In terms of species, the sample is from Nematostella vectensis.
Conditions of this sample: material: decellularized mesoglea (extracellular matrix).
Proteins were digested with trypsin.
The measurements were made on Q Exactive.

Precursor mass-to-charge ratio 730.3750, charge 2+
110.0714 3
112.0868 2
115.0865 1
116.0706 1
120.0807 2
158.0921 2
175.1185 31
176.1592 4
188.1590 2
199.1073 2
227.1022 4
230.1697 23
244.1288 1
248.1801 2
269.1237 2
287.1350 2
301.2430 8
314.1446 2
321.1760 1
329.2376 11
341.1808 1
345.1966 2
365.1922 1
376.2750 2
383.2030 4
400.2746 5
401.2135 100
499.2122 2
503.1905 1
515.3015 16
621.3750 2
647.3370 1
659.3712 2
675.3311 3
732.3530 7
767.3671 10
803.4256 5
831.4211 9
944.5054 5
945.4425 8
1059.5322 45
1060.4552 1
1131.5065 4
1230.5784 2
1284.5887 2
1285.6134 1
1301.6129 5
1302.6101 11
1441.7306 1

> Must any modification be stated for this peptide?
Yes. The peptide carries the following: a TMT 6/10/11-plex tag on the N-terminus and carbamidomethylation on C4.

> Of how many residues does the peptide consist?
Residues: 11.

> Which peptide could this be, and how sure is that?
(+229.16)-VADC(+57.02)GVLDPER
Estimated probability: 99%
Other contenders: n/a

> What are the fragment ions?
112.0868 = imm R-NH3; 158.0921 = y1-NH3; 175.1185 = y1; 199.1073 = internal-PE-CO; 227.1022 = internal-PE; 230.1697 = cleaved tag; 287.1350 = y2-NH3; 301.2430 = a1; 329.2376 = b1; 383.2030 = y3-H2O; 400.2746 = b2; 401.2135 = y3; 499.2122 = y4-NH3; 515.3015 = b3; 647.3370 = a4; 675.3311 = b4; 732.3530 = b5; 803.4256 = a6; 831.4211 = b6; 944.5054 = b7; 945.4425 = y8; 1059.5322 = b8; 1131.5065 = y10

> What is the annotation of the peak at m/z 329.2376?
Ion: b1. m/z: 329.2376. Corresponds to the first residue (V), charge 1+.

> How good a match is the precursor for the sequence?
The theoretical value, m/z 730.3743, yields a relative error of +1.0 ppm.